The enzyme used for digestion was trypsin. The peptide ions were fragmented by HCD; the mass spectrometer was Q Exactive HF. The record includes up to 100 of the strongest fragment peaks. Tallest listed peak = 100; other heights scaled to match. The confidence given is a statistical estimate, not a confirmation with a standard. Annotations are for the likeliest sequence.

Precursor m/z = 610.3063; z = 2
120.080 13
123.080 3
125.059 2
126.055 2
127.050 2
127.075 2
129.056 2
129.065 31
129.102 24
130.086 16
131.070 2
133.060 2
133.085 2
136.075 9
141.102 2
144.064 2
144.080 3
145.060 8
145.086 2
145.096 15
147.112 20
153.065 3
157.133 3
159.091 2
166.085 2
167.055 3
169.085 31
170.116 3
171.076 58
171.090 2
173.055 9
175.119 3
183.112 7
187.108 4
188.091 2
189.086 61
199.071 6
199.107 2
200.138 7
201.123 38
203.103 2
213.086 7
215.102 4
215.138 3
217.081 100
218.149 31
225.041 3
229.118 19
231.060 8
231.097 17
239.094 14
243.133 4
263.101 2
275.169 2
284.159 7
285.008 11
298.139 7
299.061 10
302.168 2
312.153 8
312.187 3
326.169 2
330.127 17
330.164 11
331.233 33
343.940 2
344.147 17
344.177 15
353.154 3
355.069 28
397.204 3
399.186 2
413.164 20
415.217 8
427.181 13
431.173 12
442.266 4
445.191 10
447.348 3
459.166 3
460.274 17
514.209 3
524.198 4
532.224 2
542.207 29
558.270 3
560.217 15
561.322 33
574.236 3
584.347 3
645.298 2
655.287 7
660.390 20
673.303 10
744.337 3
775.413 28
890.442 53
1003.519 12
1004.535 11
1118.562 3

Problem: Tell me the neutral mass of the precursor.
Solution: The neutral mass is 1218.598 Da, from (m/z − 1.00728) × 2.

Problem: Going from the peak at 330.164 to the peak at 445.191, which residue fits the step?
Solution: Measured gap 115.027 versus residue mass 115.027: a match to aspartate (D).

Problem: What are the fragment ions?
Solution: {"y1-H2O": 129.10, "y1-NH3": 130.09, "y1": 147.11, "int. DV-CO": 187.11, "a2": 189.09, "b2-H2O": 199.07, "y2-H2O": 200.14, "y2-NH3": 201.12, "int. TQ[+0.9840]-CO": 203.10, "int. TQ[+0.9840]-H2O": 213.09, "int. DV": 215.10, "int. Q[+0.9840]L-CO": 215.14, "b2": 217.08, "y2": 218.15, "int. DI": 229.12, "int. DD": 231.06, "int. TQ[+0.9840]": 231.10, "int. Q[+0.9840]L": 243.13, "a3": 302.17, "b3-H2O": 312.15, "int. TQ[+0.9840]L-H2O": 326.17, "int. DDV": 330.13, "b3": 330.16, "y3": 331.23, "int. TQ[+0.9840]L": 344.18, "int. TQ[+0.9840]LA": 415.22, "b4-H2O": 427.18, "int. DDVT": 431.17, "y4-H2O": 442.27, "b4": 445.19, "int. DIDD": 459.17, "y4": 460.27, "a5": 532.22, "b5-H2O": 542.21, "b5": 560.22, "y5": 561.32, "y6": 660.39, "y7": 775.41, "y8": 890.44, "y9": 1003.52, "y10": 1118.56}

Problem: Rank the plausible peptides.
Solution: TDIDDVTQ[+0.9840]LAK
Probability: 0.99